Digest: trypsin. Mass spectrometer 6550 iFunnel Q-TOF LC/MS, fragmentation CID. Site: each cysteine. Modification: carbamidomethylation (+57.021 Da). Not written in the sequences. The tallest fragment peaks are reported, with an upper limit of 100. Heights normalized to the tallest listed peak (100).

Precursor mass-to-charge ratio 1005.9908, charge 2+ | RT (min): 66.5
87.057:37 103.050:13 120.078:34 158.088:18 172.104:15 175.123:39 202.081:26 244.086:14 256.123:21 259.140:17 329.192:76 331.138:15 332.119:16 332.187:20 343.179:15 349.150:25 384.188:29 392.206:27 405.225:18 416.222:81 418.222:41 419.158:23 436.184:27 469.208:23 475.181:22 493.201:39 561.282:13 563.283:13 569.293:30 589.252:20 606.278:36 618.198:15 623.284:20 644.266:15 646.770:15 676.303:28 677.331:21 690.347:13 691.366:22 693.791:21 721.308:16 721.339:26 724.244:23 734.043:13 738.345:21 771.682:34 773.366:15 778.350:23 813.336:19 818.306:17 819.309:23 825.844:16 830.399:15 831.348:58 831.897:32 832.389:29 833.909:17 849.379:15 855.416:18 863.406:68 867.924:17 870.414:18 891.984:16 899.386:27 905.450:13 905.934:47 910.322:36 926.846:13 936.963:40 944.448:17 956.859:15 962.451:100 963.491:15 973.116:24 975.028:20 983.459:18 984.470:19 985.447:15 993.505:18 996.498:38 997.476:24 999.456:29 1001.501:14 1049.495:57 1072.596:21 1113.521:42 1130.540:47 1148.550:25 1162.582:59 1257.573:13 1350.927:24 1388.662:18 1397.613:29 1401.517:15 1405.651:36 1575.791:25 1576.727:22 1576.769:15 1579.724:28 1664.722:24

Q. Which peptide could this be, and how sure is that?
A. NSFSGIDQLSVGENFSPGR
Reliability: 90%
Competing matches: none

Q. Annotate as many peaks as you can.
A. [(87.06, "a1"), (120.08, "imm F"), (158.09, "y1-17"), (202.08, "b2"), (329.19, "y3"), (331.14, "b3-18"), (332.12, "b3-17"), (349.15, "b3"), (416.22, "y4"), (419.16, "b4-17"), (436.18, "b4"), (493.20, "b5"), (563.28, "y5"), (589.25, "b6-17"), (606.28, "b6"), (677.33, "y6"), (721.31, "b7"), (831.35, "b8-18"), (831.90, "y16^2+"), (849.38, "b8"), (863.41, "y8"), (905.45, "y17^2+"), (944.45, "b9-18"), (962.45, "b9"), (997.48, "parent-17^2+"), (1049.50, "b10"), (1130.54, "b11-18"), (1148.55, "b11"), (1162.58, "y11"), (1388.66, "y13-17"), (1405.65, "y13"), (1575.79, "y15"), (1664.72, "b16-18")]